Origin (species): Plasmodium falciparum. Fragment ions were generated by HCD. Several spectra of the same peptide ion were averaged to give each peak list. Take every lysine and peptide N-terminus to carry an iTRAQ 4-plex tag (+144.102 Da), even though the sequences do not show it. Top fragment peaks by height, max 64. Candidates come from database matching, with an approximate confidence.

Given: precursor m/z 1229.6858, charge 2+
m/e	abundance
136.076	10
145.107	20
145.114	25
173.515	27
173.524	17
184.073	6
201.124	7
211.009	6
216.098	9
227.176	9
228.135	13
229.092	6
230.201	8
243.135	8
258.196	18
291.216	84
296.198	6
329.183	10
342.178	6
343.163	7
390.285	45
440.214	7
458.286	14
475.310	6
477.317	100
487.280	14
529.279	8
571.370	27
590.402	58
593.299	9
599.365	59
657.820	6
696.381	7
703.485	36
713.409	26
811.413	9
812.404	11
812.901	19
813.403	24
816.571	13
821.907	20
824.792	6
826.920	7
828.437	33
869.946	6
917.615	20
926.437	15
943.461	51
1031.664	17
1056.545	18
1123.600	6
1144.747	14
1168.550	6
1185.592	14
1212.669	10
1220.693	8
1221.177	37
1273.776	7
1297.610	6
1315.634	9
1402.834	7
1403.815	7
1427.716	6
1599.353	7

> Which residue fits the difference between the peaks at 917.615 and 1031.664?
gap=114.049; residue=asparagine (N); residue mass=114.043

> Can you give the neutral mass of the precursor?
2457.357 Da, from (m/z − 1.00728) × 2.

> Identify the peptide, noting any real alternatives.
INNLNDDLEELNTLLLSVK
Chance of being right: 99%
Other contenders: -

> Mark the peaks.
[(477.317, "y3"), (291.216, "y1"), (599.365, "b4"), (590.402, "y4"), (943.461, "b7"), (390.285, "y2"), (1221.177, "prec-NH3^2"), (703.485, "y5"), (828.437, "b6"), (571.370, "a4"), (713.409, "b5"), (917.615, "y7"), (145.107, "intact tag"), (1056.545, "b8"), (258.196, "b1"), (1031.664, "y8"), (926.437, "b7-NH3"), (458.286, "a3"), (1185.592, "b9"), (1144.747, "y9"), (816.571, "y6"), (228.135, "internal NL"), (329.183, "internal LNT"), (811.413, "b6-NH3"), (216.098, "internal NT"), (227.176, "internal LL"), (243.135, "internal LE"), (1220.693, "prec-H2O^2"), (230.201, "a1"), (696.381, "b5-NH3"), (1402.834, "y11"), (201.124, "internal LS"), (1403.815, "y11 M+1"), (343.163, "internal LND"), (1427.716, "b11"), (229.092, "internal NN"), (1297.610, "b10-NH3"), (342.178, "internal NNL")]